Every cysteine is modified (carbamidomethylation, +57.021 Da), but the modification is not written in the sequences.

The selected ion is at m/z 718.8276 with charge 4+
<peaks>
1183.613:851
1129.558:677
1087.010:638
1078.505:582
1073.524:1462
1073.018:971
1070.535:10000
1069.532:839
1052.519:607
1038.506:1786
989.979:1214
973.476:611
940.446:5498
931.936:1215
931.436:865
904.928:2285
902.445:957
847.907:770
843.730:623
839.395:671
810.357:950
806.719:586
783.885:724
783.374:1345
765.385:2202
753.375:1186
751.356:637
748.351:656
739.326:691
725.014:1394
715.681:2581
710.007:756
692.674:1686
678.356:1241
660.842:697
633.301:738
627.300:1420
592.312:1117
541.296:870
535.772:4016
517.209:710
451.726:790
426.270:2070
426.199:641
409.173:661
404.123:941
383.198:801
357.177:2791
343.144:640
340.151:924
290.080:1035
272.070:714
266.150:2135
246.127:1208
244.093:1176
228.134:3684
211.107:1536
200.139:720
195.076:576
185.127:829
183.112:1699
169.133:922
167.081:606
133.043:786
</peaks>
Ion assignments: 185.127 (y1 +R(+10.01)); 426.270 (y3 +LQ); 541.296 (y4 +D); 678.356 (y5 +H); 765.385 (y6 +S); 383.198 (y6++); 902.445 (y7 +H); 451.726 (y7++); 973.476 (y8 +A); 1070.535 (y9 +P); 535.772 (y9++); 1183.613 (y10 +L); 592.312 (y10++); 660.842 (y11++ +H); 847.907 (y14++ +EMN); 904.928 (y15++ +N); 940.446 (y16++ +A); 627.300 (y16+++); 989.979 (y17++ +V); 1038.506 (y18++ +P); 692.674 (y18+++); 228.134 (b2 +LN); 357.177 (b3 +E); 517.209 (b4 +C); 1052.519 (y9-H2O); 931.436 (y16-H2O++); 931.936 (y16-NH3++); 1073.018 (y19-H3PO4++); 1129.558 (y20-H3PO4++); 211.107 (b2-NH3); 340.151 (b3-NH3); 200.139 (a2); 244.093 (internal-NE); 272.070 (internal-EC-H2O); 290.080 (internal-EC); 404.123 (internal-NEC); 133.043 (imm(C(cam))); 1073.524 (y19-H3PO4++ 13C)
First choice: LNECIS(+79.97)PVANEMNHLPAHSHDLQR(+10.01) [0.99]
Mods: phosphorylation on S6 and a heavy SILAC label on R24; Elemental formula: C110[13C]6H185N34[15N]4O41PS2; Precursor mass error: -0.3 ppm; Bond coverage: 18 of 23; Protein: Nuclear autoantigen Sp-100 (SP100, P23497); Protein positions: 13-36; Organism: Homo sapiens

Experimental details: This one is from Homo sapiens. Measurements were performed with Orbitrap Fusion as the instrument.